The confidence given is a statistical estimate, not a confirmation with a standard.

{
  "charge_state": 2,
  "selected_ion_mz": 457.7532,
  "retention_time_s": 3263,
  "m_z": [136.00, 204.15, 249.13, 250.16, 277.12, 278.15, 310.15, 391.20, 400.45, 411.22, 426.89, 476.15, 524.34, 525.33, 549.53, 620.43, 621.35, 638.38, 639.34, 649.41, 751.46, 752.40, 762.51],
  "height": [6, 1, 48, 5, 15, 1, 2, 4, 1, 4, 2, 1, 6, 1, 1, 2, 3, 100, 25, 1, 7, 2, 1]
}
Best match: YINLTYK
ID confidence: 99%
Mods: none | Mass error: +1.0 ppm | Matched intensity: 87% | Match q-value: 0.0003 | Protein: ABC transporter substrate-binding protein PnrA-like domain-containing protein (mhp623, Q5ZZT4) | Location: 186-192 | Order not fixed by the main ion series: Y1-I2, Y6-K7
Fragment ions: 249.13 is a2, 277.12 is b2, 310.15 is y2, 391.20 is b3, 411.22 is y3, 524.34 is y4, 525.33 is y4 isotope, 620.43 is y5-H2O, 621.35 is y5-NH3, 638.38 is y5, 639.34 is y5 isotope

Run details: Species in the dataset: Mesomycoplasma hyopneumoniae 232 and Mycoplasma feriruminatoris. Washed cell pellets lysed in urea or SDS (FASP) buffer, reduced, alkylated, digested with Lys-C then trypsin, C18 desalted; nanoLC C18 120 min gradient on LTQ-Orbitrap Velos Pro, positive DDA top-20 CID. Conditions of this sample: strain: 232; material: cells; medium: Hayflick medium without glucose with 0.5% sodium pyruvate; time: 48 h growth. The digesting enzyme was trypsin. The instrument was LTQ Orbitrap Velos, and the fragmentation method was CID. MS2 resolution: low (0.5 m/z tolerance).